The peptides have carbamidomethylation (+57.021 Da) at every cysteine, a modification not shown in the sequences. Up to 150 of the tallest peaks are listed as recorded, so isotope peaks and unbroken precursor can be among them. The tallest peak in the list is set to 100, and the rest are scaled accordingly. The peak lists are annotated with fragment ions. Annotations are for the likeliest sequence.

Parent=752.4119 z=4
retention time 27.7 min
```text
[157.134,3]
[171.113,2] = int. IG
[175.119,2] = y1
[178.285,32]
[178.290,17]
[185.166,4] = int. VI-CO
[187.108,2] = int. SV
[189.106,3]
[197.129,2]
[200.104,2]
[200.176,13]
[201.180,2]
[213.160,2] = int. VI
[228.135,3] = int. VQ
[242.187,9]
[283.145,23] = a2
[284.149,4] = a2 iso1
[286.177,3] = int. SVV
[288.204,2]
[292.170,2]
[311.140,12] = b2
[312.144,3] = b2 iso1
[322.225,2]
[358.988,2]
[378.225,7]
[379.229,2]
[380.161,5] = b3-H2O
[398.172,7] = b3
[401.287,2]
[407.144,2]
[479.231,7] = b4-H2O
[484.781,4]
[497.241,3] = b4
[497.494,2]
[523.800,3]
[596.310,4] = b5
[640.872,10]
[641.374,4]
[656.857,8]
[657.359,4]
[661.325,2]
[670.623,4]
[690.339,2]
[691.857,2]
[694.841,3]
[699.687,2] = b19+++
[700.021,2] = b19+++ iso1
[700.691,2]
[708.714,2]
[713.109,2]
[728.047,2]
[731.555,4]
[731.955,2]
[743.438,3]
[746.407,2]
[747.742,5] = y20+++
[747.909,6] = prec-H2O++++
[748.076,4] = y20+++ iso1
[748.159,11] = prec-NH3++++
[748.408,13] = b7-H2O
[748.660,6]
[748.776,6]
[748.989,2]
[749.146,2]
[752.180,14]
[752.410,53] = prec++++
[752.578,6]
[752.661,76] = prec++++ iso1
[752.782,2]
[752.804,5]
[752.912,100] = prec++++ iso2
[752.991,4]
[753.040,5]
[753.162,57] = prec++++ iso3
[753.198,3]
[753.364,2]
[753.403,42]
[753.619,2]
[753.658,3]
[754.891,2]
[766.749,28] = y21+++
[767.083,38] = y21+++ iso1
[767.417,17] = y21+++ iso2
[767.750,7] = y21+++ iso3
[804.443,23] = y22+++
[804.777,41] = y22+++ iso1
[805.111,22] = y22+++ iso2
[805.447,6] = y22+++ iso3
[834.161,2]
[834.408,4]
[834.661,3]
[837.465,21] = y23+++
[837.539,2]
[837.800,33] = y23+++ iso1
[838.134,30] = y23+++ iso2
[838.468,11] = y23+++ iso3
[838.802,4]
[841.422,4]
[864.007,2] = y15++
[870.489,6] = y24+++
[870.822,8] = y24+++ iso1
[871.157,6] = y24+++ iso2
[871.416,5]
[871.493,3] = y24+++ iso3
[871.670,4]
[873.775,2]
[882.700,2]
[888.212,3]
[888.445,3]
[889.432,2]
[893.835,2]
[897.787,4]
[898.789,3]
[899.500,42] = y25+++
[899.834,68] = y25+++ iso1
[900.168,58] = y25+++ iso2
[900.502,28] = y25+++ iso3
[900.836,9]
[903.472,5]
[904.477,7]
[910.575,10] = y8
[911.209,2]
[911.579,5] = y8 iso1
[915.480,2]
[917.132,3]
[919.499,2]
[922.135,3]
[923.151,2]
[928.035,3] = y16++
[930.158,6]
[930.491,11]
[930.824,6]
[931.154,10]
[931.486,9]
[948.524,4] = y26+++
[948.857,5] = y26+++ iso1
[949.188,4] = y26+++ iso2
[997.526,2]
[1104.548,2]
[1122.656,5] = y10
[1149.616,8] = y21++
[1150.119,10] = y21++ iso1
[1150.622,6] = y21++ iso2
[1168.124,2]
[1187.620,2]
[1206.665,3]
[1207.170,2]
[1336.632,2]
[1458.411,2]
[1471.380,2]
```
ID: YFSVVIGGDDVQNKKPHPDPLLLVAER, probability 90%
Modifications: none
Molecular formula: C137H216N36O40
Precursor error: +7.0 ppm
Matched intensity: 69%
Cleavages seen: 12 of 26
Protein: Phosphoglycolate phosphatase (gph, P58422)
Species: Escherichia coli

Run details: The sample was sourced from Escherichia coli. Digestion enzyme: trypsin. These are HCD spectra acquired on Orbitrap Fusion Lumos.